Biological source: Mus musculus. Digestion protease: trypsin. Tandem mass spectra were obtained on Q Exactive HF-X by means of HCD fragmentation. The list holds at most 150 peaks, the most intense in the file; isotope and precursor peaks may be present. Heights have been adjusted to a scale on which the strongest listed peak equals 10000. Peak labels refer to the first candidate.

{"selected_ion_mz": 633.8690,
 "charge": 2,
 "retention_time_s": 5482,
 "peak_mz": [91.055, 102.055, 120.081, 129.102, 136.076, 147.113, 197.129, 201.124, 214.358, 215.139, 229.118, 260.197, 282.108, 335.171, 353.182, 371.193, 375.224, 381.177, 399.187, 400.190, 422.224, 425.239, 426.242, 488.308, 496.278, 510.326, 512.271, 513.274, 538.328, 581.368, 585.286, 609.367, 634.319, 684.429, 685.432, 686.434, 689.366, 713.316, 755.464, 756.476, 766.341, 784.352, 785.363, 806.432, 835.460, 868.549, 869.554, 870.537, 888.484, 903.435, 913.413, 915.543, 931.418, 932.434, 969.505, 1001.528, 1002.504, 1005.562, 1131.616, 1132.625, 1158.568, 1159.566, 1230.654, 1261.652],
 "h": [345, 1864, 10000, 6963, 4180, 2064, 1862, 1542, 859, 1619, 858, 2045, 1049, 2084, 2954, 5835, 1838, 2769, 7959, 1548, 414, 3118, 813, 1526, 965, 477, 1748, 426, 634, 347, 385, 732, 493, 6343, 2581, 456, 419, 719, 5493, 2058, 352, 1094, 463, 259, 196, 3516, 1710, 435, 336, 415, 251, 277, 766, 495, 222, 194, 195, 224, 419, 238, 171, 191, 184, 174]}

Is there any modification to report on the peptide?
Affirmative: cyclisation to pyroglutamate on the N-terminus.

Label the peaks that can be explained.
129.10 -> y1-H2O; 147.11 -> y1; 260.20 -> y2; 282.11 -> b3-H2O; 371.19 -> a4; 375.22 -> y3; 381.18 -> b4-H2O; 399.19 -> b4; 400.19 -> b4 isotope; 425.24 -> int PVID; 426.24 -> int PVID isotope; 488.31 -> y4; 512.27 -> b5; 513.27 -> b5 isotope; 684.43 -> y6; 685.43 -> y6 isotope; 686.43 -> y6 2nd isotope; 755.46 -> y7; 868.55 -> y8; 869.55 -> y8 isotope

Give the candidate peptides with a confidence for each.
[-17.0265]-QSTVLAPVIDLK
P(correct): 99%

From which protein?
Splicing factor 45 (Rbm17, Q8JZX4), residues 47 to 58.

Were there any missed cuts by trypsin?
None were missed.

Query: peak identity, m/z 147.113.
That peak, m/z 147.113, is y1: the last residue (K), charge 1+.

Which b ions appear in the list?
b4 and b5.